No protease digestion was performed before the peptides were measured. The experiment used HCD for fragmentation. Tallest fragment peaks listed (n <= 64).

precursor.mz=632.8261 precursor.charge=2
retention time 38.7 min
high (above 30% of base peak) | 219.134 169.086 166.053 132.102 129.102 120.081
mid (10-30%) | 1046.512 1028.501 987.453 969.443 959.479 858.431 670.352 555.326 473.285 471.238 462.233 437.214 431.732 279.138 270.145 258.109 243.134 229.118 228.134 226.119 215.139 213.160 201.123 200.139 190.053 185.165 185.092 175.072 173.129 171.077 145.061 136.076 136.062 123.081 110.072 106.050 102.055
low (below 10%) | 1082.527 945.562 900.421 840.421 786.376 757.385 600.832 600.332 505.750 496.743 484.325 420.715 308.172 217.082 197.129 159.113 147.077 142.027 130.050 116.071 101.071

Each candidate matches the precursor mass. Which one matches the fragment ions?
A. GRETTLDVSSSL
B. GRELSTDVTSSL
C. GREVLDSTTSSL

GREVLDSTTSSL, listed as C. Matched fragment ions of the b and y series: 4 for A, 5 for B and 8 for C.

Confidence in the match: 99%
Assignments: 102.055 immonium E; 132.102 y1; 201.123 y2-H2O; 219.134 y2; 420.715 b8-H2O²⁺; 471.238 b9-H2O²⁺; 555.326 b5; 670.352 b6; 757.385 b7; 840.421 b8-H2O; 858.431 b8; 959.479 b9; 1028.501 b10-H2O; 1046.512 b10